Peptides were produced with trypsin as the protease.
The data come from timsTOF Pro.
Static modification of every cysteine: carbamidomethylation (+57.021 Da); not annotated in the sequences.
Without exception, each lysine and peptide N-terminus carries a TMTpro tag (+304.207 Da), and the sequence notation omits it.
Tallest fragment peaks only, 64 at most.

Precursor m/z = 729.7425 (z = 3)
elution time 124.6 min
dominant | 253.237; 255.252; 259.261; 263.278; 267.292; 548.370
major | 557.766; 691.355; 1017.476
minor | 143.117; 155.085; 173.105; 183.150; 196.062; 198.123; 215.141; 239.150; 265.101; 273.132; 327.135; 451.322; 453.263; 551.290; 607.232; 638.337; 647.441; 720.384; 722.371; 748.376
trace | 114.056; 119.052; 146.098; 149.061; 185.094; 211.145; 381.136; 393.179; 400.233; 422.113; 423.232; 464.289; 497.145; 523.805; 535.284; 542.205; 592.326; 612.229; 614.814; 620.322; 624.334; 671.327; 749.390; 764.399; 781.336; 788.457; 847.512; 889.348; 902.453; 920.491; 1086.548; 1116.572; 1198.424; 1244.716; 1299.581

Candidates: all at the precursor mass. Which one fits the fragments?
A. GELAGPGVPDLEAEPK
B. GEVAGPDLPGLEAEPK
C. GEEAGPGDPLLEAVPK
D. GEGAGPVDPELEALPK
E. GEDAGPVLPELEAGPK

GEEAGPGDPLLEAVPK, labeled C.

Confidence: secure, 99%
Fragment matches: 451.322 y1 | 548.370 y2 | 592.326 a3 | 620.322 b3 | 647.441 y3 | 691.355 b4 | 720.384 a5 | 748.376 b5 | 847.512 y5 | 902.453 b7 | 1017.476 b8